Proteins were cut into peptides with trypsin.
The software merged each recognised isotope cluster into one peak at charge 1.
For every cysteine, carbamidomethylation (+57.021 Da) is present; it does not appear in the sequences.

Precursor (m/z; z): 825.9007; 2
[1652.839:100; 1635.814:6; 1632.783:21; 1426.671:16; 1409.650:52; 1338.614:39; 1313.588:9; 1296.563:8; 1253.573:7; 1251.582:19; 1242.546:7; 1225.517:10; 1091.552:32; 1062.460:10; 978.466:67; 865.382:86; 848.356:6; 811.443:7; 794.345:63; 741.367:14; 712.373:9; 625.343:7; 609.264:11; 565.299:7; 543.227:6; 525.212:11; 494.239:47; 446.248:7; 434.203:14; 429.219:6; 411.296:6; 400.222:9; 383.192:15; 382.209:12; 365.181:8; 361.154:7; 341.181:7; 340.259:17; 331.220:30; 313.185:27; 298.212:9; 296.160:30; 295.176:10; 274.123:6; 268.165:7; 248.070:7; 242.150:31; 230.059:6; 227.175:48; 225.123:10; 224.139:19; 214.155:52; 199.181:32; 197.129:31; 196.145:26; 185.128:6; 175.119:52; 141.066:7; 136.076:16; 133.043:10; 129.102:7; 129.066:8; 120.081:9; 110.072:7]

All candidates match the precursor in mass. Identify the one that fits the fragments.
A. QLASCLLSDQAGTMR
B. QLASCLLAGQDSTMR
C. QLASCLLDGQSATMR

Pick B, QLASCLLAGQDSTMR.

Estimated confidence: 0.99
Peaks accounted for:
129.066  AG internal
133.043  imm C(cam)
175.119  y1
185.128  LA internal
199.181  LL-CO internal
214.155  a2
224.139  b2-H2O
225.123  b2-NH3
227.175  LL internal
230.059  SC-H2O internal
242.150  b2
248.070  SC internal
274.123  CL internal
295.176  b3-H2O
296.160  b3-NH3
298.212  LLA internal
313.185  b3
361.154  SCL internal
382.209  b4-H2O
383.192  b4-NH3
400.222  b4
494.239  y4
543.227  b5-NH3
609.264  y5
794.345  y7
848.356  y8-NH3
865.382  y8
978.466  y9
1091.552  y10
1251.582  y11
1338.614  y12
1409.650  y13